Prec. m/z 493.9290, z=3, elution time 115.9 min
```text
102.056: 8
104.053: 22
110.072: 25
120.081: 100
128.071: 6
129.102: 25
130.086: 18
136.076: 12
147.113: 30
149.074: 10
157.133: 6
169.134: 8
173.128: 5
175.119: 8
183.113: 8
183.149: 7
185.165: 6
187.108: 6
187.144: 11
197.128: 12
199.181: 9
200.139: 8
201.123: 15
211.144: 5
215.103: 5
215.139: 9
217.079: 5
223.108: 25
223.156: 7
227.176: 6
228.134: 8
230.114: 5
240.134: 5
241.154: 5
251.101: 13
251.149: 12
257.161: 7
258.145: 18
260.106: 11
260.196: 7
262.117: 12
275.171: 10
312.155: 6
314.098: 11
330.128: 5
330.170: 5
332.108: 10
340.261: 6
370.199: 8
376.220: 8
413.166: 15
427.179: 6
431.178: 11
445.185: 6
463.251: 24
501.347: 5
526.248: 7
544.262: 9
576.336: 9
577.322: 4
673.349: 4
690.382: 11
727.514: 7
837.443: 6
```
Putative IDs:
- VN[+0.9840]DTIVFNISTQK	98%
Modified residues: deamidation on N2; Mass error: +2.4 ppm; Matched intensity: 61%; Backbone bonds with an ion: 11 of 12; Protein: Small ribosomal subunit protein eS4 (rps-4, Q9N3X2); Protein positions: 155-167; Precursor neutral mass: 1478.765 Da
Fragment assignments:
147.113	y1
275.171	y2
376.220	y3
463.251	y4
576.336	y5
690.382	y6
837.443	y7
215.103	b2
330.128	b3
431.178	b4
544.262	b5
129.102	y1-18
130.086	y1-17
257.161	y2-18
258.145	y2-17
673.349	y6-17
413.166	b4-18
526.248	b5-18
187.108	a2
173.128	internal-IS-28
183.113	internal-IS-18
187.144	internal-TI-28
197.128	internal-TI-18
200.139	internal-NI-28
201.123	internal-IS
215.139	internal-TI
228.134	internal-NI
230.114	internal-TQ
262.117	internal-FN
314.098	internal-N[+0.9840]DT-18
332.108	internal-N[+0.9840]DT
120.081	immonium F

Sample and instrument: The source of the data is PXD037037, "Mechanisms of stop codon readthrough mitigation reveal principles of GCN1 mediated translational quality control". Species listed for the study: Caenorhabditis elegans and Homo sapiens. Protein cleavage by trypsin. Tandem mass spectra were obtained on Q Exactive HF by means of HCD fragmentation.